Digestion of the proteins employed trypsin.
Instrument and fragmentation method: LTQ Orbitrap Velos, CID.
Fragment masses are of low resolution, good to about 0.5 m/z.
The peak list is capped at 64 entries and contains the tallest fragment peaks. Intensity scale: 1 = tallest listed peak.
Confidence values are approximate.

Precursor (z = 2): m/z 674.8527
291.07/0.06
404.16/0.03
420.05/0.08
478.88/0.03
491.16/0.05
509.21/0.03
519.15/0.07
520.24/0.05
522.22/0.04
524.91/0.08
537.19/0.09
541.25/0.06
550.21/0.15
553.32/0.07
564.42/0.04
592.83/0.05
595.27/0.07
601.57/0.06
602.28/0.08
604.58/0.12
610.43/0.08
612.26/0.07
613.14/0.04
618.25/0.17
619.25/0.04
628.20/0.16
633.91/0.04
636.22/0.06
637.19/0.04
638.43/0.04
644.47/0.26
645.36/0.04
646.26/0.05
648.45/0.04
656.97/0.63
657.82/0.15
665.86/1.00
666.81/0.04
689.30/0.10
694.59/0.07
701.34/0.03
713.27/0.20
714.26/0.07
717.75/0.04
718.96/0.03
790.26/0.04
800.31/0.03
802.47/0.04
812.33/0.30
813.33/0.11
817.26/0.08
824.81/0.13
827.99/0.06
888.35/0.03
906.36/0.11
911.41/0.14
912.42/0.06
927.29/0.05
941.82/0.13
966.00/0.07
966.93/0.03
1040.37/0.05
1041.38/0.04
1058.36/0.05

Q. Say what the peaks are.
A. 291.07 (y3 +SGK), 404.16 (y4 +I), 541.25 (y5 +H), 612.26 (y6 +A), 713.27 (y7 +T), 812.33 (y8 +V), 911.41 (y9 +V), 610.43 (y12(2+) +NGH), 537.19 (b5), 636.22 (b6 +V), 1058.36 (b10), 595.27 (y6-NH3), 420.05 (b4-H2O), 519.15 (b5-H2O), 618.25 (b6-H2O), 790.26 (b8-H2O), 927.29 (b9-H2O), 1040.37 (b10-H2O), 509.21 (a5), 665.86 (p-H2O(2+)), 613.14 (y6+i), 714.26 (y7+i), 813.33 (y8+i), 912.42 (y9+i)

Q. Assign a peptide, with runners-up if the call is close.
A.
#1 ENGHVVTAHISGK: 0.99

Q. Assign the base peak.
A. m/z 665.86 is identified as p-H2O(2+), representing the whole peptide after loss of water.

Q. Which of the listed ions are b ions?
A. b5, b6 and b10.

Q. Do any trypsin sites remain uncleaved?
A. The peptide contains none.

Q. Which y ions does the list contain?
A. y3, y4, y5, y6, y7, y8, y9 and y12.